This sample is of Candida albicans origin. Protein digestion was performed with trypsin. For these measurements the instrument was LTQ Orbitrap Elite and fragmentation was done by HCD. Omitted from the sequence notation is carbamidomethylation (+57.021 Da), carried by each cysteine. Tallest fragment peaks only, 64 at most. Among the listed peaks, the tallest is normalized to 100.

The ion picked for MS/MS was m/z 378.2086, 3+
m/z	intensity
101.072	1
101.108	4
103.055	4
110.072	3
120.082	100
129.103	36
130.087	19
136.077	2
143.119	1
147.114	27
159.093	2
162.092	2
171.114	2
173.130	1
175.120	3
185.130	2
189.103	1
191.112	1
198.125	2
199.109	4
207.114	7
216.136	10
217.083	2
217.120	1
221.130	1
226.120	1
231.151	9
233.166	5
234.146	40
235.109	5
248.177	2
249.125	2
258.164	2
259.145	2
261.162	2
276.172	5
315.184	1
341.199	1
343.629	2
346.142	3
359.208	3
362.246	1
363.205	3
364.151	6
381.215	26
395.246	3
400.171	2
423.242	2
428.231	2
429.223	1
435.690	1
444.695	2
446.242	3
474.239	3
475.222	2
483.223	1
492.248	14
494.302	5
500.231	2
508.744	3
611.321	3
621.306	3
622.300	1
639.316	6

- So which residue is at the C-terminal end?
  That is lysine (K).

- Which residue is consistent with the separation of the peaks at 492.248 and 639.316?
  Measured gap 147.068 versus residue mass 147.068: a match to phenylalanine (F).

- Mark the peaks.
  y1 147.11
y2 234.15
y3 381.22
y3++ 191.11
y4 494.30
y7++ 429.22
b2 276.17
b4 492.25
b5 639.32
y1-H2O 129.10
y1-NH3 130.09
y2-H2O 216.14
y2-NH3 217.12
y3-H2O 363.21
b2-H2O 258.16
b2-NH3 259.15
b3-H2O 359.21
b4-H2O 474.24
b4-NH3 475.22
b5-H2O 621.31
a1 101.11
a2 248.18
a5 611.32
FS-CO internal 207.11
TD internal 217.08
FT-CO internal 221.13
FL-CO internal 233.17
FS internal 235.11
FT internal 249.13
FL internal 261.16
FTD-H2O internal 346.14
FTD internal 364.15
immonium F 120.08

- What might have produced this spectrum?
  KFTDFLFSK, probability 99%

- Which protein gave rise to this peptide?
  Mitochondrial pyruvate carrier (CAALFM_C302620CA, A0A1D8PJH2), residues 6 to 14.

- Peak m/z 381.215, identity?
  The signal at m/z 381.215 corresponds to y3, namely the last 3 residues (FSK), charge 1+.

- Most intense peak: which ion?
  What appears at m/z 120.082 is immonium F, namely the immonium ion of phenylalanine.